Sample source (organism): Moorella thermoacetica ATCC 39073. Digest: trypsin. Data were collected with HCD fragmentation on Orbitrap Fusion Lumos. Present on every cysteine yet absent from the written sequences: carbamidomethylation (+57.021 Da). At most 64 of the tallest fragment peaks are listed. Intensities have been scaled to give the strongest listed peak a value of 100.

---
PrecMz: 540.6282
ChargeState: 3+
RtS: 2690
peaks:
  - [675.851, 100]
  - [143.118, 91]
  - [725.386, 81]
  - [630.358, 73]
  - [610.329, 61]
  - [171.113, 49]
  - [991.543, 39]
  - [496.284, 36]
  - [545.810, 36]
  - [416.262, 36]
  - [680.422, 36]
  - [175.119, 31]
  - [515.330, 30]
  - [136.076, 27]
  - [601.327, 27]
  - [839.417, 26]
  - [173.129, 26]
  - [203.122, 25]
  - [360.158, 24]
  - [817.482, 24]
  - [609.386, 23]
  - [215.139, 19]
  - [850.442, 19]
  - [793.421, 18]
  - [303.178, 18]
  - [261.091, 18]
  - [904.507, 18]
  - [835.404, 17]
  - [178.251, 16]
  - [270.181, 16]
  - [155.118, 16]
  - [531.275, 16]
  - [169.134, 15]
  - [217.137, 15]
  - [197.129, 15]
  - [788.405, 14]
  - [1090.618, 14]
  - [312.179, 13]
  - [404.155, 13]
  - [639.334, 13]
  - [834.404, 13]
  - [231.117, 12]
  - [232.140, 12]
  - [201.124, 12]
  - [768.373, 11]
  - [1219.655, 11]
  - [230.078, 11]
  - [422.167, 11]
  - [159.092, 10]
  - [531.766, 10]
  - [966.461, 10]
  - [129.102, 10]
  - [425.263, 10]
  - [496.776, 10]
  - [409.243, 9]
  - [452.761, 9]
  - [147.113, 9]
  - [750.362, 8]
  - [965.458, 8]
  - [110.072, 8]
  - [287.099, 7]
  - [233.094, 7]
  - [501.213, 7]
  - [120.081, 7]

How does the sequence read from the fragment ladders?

Precursor m/z 540.6282, charge 3+, neutral mass 1618.863 Da.

y fragments, read from the C-terminus, starting with one water and one proton (19.018):
y1 175.119: +156.101 = R
y2 312.179: +137.060 = H
y3 425.263: +113.084 = L/I
y5 609.386: +184.123 = a gap that could be A + L/I
y6 680.422: +71.036 = A
y7 817.482: +137.060 = H
y8 904.507: +87.025 = S
y9 991.543: +87.036 = S
y10 1090.618: +99.075 = V
y11 1219.655: +129.037 = E
From the last y ion to the intact peptide (MH+): 400.22 = residues not identified by this step

Series: b; read from: N-terminus; start: a proton (1.007):
b2 171.113: +170.106 = a gap that could be A + V, or G + L/I
b3 270.181: +99.068 = V

b 270.181 plus y 1219.655 differs from the neutral mass plus two protons by 131.04 = M

These steps get as far as (170.106 Da)VMEVSSHA(184.123 Da)LHR, leaving the gaps open. Mass does not tell L from I, so L stands for either.

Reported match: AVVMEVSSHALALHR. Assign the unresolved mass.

170.106: AV, 170.106 by calculation
184.123: LA, 184.121 by calculation
The peptide's calculated mass is 1618.861 Da.

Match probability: 0.99
Fragment matches: y1+ +R 175.119 | y2+ +H 312.179 | y3+ +L 425.263 | y5+ +LA 609.386 | y6+ +A 680.422 | y7+ +H 817.482 | y7++ 409.243 | y8+ +S 904.507 | y8++ 452.761 | y9+ +S 991.543 | y10+ +V 1090.618 | y10++ 545.810 | y11+ +E 1219.655 | y11++ 610.329 | y12++ +M 675.851 | y13++ +V 725.386 | b2+ +AV 171.113 | b3+ +V 270.181 | y11-H2O++ 601.327 | a2+ 143.118 | VM-CO internal 203.122 | VM internal 231.117 | ME-CO internal 233.094 | ME internal 261.091 | VME internal 360.158 | imm. H 110.072
Probably mixed in: GGDGYDVLAGR, 2+, precursor 540.26. Ions: b3+ 230.078 | y2+ 232.140 | b4+ 287.099 | y3+ 303.178 | y4+ 416.262 | y5+ 515.330 | y6+ 630.358 | y7+ 793.421 | y8+ 850.442